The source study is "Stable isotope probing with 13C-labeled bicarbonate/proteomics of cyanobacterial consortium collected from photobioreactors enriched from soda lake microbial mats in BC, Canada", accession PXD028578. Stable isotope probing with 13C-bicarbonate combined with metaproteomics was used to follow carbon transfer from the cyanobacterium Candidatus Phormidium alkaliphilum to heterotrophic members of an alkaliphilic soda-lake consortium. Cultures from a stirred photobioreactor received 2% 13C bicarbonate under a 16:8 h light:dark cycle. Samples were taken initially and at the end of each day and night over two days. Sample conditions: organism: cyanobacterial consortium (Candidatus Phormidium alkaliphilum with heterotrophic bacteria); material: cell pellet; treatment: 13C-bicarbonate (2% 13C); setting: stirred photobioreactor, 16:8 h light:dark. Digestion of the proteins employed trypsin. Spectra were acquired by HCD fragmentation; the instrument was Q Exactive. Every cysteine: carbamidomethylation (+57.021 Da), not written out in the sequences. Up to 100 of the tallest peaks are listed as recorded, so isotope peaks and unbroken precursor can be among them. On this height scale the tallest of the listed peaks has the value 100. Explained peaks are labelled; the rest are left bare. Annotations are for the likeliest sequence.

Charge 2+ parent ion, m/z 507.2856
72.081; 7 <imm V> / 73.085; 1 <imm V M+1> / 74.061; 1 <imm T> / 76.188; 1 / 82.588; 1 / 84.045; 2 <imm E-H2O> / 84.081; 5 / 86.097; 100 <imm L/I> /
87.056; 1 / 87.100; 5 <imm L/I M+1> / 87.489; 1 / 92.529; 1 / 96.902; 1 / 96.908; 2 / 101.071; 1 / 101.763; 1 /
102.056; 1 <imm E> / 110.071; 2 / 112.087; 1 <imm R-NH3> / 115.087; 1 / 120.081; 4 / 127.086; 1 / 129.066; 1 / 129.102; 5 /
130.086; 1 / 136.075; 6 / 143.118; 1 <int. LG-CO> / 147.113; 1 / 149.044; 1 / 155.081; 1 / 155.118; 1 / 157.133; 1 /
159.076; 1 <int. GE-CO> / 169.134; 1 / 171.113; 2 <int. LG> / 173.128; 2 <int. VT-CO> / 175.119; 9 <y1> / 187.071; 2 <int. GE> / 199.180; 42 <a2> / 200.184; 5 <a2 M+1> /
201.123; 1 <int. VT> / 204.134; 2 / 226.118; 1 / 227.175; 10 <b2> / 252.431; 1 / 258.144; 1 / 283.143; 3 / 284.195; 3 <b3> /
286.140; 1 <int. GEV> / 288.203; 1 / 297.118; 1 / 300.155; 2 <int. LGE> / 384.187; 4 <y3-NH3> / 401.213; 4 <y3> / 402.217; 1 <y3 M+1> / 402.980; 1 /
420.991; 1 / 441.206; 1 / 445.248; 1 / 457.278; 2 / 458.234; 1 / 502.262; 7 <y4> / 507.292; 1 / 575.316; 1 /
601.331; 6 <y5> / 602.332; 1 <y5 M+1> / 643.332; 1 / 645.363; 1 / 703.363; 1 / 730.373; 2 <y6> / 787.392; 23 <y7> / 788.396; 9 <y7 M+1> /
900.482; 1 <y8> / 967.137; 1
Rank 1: ILGEVTPER
P(correct): 0.99
Theoretical neutral mass: 1012.5553 Da
Mass error: +1.3 ppm
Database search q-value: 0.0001
Precursor neutral mass: 1012.557 Da
Order not fixed by the main ion series: P7-E8